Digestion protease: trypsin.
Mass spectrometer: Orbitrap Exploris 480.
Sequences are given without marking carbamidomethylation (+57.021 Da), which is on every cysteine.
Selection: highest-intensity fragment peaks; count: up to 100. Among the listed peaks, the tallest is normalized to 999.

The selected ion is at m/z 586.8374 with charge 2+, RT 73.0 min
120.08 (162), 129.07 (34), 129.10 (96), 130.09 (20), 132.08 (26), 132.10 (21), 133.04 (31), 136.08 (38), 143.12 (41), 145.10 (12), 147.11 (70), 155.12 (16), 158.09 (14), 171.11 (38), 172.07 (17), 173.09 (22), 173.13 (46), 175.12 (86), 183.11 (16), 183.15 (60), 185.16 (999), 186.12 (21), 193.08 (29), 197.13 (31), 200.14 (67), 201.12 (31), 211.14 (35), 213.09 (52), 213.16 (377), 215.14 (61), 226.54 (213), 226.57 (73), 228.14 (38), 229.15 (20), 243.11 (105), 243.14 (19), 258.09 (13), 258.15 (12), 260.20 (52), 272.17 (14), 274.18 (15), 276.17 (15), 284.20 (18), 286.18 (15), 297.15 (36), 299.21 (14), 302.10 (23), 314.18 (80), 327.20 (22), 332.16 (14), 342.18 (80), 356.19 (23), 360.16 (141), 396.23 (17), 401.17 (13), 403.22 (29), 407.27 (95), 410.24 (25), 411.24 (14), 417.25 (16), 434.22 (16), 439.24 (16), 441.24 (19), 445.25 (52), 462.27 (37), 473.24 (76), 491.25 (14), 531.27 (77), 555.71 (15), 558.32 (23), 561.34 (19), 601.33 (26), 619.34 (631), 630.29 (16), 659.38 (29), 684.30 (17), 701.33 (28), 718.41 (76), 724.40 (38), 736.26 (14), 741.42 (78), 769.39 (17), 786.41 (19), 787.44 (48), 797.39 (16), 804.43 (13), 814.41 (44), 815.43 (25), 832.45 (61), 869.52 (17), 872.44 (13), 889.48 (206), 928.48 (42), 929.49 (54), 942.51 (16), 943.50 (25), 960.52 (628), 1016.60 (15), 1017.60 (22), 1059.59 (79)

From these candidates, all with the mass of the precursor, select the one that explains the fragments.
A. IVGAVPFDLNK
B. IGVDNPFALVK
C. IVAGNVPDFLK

The answer is IVAGNVPDFLK, option C. Count of matched b and y ions: 5 for A, 4 for B and 12 for C.

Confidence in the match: 99%
What each peak is: 120.08 is F immonium, 129.07 is int(AG), 129.10 is y1-H2O+, 130.09 is y1-NH3+, 143.12 is int(VA-CO), 147.11 is y1+, 171.11 is int(VA), 172.07 is int(GN), 185.16 is a2+, 197.13 is int(VP), 213.09 is int(PD), 213.16 is b2+, 228.14 is int(VAG), 243.11 is int(AGN), 260.20 is y2+, 284.20 is b3+, 342.18 is int(VAGN), 360.16 is int(PDF), 407.27 is y3+, 445.25 is y8++, 473.24 is int(PDFL), 601.33 is y5-H2O+, 619.34 is y5+, 718.41 is y6+, 815.43 is y7-NH3+, 832.45 is y7+, 889.48 is y8+, 942.51 is y9-H2O+, 960.52 is y9+, 1059.59 is y10+